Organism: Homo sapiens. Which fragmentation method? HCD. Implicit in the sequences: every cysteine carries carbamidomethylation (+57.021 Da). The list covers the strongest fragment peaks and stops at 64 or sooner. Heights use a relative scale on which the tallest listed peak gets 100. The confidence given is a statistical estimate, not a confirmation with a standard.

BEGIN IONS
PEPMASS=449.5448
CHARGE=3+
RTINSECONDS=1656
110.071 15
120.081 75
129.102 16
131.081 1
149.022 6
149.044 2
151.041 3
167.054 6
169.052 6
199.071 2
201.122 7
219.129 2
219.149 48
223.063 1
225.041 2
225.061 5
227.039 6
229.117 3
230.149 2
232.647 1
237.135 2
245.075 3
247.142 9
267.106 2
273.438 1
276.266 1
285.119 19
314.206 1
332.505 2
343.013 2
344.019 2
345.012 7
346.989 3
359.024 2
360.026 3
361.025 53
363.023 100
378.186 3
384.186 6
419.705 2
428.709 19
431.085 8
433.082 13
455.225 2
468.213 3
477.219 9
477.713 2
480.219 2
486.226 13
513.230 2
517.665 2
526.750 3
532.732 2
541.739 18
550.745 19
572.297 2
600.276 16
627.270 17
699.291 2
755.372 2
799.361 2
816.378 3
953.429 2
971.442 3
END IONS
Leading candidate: FVEDTKNEVHE
Probability: 99%
Alternatives: none in contention
Modifications: none; Molecular formula: C58H87N15O22; Calculated mass: 1345.6150 Da; Error: -1.8 ppm; Explained intensity: 54%; Cleavages seen: 9 of 10; Source protein: Carbonyl reductase [NADPH] 3 (CBR3, O75828); Stretches of unproven order: F1-V2
Peak assignments: immonium F at 120.081; a2 at 219.149; y2 at 285.119; y9^2+ at 550.745; y7^2+ at 428.709; y9-H2O^2+ at 541.739; y5 at 627.270; b10^2+ at 600.276; immonium H at 110.071; y8^2+ at 486.226; y8-H2O^2+ at 477.219; b2 at 247.142; int VE-CO at 201.122; y3 at 384.186; y6^2+ at 378.186; int ED at 245.075; b7-H2O at 816.378; y8 at 971.442; int VE at 229.117; y8-NH3^2+ at 477.713; y4 at 513.230; y6 at 755.372; y8-H2O at 953.429; int TK at 230.149; y7-H2O^2+ at 419.705; int NEVH at 480.219; int VH at 237.135; y2-H2O at 267.106